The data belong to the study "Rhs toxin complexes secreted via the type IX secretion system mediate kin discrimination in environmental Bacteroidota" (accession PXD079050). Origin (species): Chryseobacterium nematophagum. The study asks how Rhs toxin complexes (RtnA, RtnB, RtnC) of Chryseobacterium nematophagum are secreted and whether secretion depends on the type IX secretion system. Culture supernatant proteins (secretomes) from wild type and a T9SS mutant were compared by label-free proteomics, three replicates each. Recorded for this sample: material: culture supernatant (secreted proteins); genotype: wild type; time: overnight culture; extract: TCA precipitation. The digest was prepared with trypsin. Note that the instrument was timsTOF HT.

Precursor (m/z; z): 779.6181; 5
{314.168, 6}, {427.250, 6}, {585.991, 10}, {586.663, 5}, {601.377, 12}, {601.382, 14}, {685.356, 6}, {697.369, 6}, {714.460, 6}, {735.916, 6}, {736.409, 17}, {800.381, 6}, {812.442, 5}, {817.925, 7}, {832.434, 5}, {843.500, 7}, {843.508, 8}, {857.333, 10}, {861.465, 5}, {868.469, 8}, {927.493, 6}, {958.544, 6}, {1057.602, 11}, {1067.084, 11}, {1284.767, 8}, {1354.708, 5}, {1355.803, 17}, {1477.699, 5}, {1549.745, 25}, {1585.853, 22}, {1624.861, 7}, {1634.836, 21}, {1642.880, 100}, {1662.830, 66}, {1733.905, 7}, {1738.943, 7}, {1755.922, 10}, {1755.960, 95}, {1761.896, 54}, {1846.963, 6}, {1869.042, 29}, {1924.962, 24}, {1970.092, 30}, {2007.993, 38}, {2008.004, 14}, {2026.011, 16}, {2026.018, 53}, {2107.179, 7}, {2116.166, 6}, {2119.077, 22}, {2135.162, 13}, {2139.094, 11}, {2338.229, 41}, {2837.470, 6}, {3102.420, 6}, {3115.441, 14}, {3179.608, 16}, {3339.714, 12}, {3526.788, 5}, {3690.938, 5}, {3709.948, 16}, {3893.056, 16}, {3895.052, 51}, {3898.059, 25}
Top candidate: AIELKPDM[+15.9949]ANAHQNLVYTIIGDDAKVVDEINALRK, almost certain
Mods: oxidation on M8 | Calculated mass: 3893.0357 Da | Precursor mass error: +4.7 ppm | Matched intensity: 62% | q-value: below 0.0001 | Precursor neutral mass: 3893.054 Da
Peak assignments: b3 314.168 | b4 427.250 | y16^3+ 585.991 | y5 601.377 | y6 714.460 | y13^2+ 735.916 | y7 843.508 | y8 958.544 | y9 1057.602 | y19^2+ 1067.084 | y11 1284.767 | y12 1355.803 | b14 1549.745 | y14 1585.853 | y15-18 1624.861 | a15 1634.836 | y15 1642.880 | b15 1662.830 | a16 1733.905 | y16-17 1738.943 | y16 1755.960 | b16 1761.896 | y33-17^2+ 1846.963 | y17 1869.042 | b17 1924.962 | y18 1970.092 | b18-18 2007.993 | b18 2026.011 | b19 2139.094 | b26 2837.470 | y30 3339.714 | y33 3709.948